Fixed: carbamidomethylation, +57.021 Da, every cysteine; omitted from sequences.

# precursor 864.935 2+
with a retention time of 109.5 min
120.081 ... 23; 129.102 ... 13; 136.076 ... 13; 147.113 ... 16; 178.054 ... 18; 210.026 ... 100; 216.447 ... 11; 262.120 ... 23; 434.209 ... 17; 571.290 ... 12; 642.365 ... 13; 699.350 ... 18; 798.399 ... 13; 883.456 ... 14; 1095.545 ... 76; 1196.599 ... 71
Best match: ATFNVTPDLAGAYFNK
Probability: 90%
Mods: none; Molecular formula: C80H117N19O24; Monoisotopic mass: 1727.8519 Da; Explained intensity: 66%; Cleavages seen: 7 of 15; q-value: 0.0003
Peak annotations: F immonium (120.081); y(1)-H2O (129.102); Y immonium (136.076); y(1) (147.113); int(FN) (262.120); b(4) (434.209); y(4) (571.290); y(6) (699.350); y(8) (883.456); y(10) (1095.545); y(11) (1196.599)

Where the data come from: Protease: trypsin. Acquired on Q Exactive.